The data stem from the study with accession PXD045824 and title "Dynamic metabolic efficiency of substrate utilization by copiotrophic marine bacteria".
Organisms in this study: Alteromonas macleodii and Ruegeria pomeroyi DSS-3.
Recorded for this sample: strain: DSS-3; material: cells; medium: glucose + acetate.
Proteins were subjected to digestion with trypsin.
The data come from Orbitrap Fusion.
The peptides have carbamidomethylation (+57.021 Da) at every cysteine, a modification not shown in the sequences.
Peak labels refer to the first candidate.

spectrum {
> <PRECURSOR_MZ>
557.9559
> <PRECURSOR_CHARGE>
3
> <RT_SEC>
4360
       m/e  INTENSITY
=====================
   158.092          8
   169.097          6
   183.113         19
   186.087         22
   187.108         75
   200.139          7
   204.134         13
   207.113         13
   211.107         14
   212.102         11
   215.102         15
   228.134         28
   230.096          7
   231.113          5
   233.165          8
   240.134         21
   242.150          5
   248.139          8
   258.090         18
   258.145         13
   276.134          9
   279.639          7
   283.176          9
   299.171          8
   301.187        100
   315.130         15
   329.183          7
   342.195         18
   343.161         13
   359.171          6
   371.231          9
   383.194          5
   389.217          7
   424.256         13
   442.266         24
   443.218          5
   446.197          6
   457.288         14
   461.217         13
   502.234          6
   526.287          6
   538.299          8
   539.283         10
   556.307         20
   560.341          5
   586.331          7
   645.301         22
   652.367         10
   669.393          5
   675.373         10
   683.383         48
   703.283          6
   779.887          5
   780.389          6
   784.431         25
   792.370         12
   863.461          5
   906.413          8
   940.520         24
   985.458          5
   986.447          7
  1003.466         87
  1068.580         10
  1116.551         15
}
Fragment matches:
m/z 158.092: int. NA-CO
m/z 186.087: int. NA
m/z 187.108: y2-NH3+
m/z 200.139: a2+
m/z 204.134: y2+
m/z 211.107: b2-NH3+
m/z 212.102: int. PN
m/z 228.134: b2+
m/z 230.096: int. PC-CO
m/z 231.113: y4++
m/z 240.134: int. EK-H2O
m/z 258.090: int. PC
m/z 258.145: int. EK
m/z 279.639: y5++
m/z 283.176: y3-H2O+
m/z 299.171: b3+
m/z 301.187: y3+
m/z 315.130: int. NAE
m/z 329.183: int. AEK
m/z 359.171: int. PNF
m/z 371.231: int. EKL
m/z 442.266: int. AEKL
m/z 461.217: y4+
m/z 502.234: y9++
m/z 538.299: b5-H2O+
m/z 539.283: b5-NH3+
m/z 556.307: b5+
m/z 645.301: y6+
m/z 652.367: b6-NH3+
m/z 669.393: b6+
m/z 703.283: int. PNFSPC
m/z 779.887: y14++
m/z 780.389: y14++ isotope
m/z 792.370: y7+
m/z 863.461: b8-NH3+
m/z 906.413: y8+
m/z 985.458: y9-H2O+
m/z 986.447: y9-NH3+
m/z 1003.466: y9+
m/z 1116.551: y10+
Rank 1: INAEKLPNFSPCPGK [firm]
PTMs: only the fixed ones
Formula: C74H118N20O22S
Calculated mass: 1670.8450 Da
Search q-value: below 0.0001
Source protein: Biotin carboxylase (accC, Q5LUP3)
Position in protein: 338-352
Measured neutral mass: 1670.846 Da
Probably co-isolated: DVQFIQGVTPEGRPK, charge 3, m/z 557.63; its peaks: b2+ 215.102, b3+ 343.161, y4+ 457.288, y5+ 586.331, y6+ 683.383, y7+ 784.431, y9+ 940.520, y10+ 1068.580